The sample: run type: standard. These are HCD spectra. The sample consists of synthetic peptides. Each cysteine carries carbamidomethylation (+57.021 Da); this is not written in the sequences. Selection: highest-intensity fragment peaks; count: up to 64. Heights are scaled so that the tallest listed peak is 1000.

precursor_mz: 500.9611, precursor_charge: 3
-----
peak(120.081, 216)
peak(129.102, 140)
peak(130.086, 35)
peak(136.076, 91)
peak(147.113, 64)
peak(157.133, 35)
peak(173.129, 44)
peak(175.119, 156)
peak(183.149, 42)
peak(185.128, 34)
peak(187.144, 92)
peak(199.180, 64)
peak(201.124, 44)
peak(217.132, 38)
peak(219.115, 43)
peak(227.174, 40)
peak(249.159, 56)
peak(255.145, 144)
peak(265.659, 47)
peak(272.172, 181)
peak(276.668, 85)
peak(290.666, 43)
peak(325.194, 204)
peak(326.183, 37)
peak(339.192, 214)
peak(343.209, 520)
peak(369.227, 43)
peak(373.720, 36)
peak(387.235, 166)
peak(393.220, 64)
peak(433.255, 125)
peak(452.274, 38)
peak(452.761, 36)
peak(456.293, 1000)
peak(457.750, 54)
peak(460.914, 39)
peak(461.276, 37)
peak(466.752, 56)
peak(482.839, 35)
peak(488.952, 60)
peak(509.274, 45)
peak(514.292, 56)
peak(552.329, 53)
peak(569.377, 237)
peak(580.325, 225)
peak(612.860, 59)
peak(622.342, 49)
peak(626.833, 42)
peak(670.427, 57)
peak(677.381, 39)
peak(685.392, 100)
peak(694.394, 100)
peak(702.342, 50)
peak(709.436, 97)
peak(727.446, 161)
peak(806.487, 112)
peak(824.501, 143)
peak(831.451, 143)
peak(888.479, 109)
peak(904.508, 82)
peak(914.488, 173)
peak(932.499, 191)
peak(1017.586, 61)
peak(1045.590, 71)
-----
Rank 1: LYRFPPGTLLAPR
P(correct): 0.99
Formula: C72H113N19O16
Error: +0.1 ppm
Intensity explained: 77%
Bonds covered: 12 of 12
Order taken from the database: none
Matched peaks:
y1	175.119
y2	272.172
y3	343.209
y4	456.293
y5	569.377
y6	670.427
y7	727.446
y8	824.501
y9++	461.276
y11++	612.860
y12++	694.394
b3	433.255
b3++	217.132
b4	580.325
b4++	290.666
b5	677.381
b5++	339.192
b7	831.451
b8	932.499
b8++	466.752
b9	1045.590
y2-NH3	255.145
y3-NH3	326.183
y7-H2O	709.436
y8-H2O	806.487
y9-H2O++	452.274
y12-H2O++	685.392
b8-H2O	914.488
b8-H2O++	457.750
b9-H2O++	514.292
a2	249.159
a4	552.329
a8	904.508
a9	1017.586
int LA-CO	157.133
int LA	185.128
int LL-CO	199.180
int LL	227.174
imm(F)	120.081
imm(Y)	136.076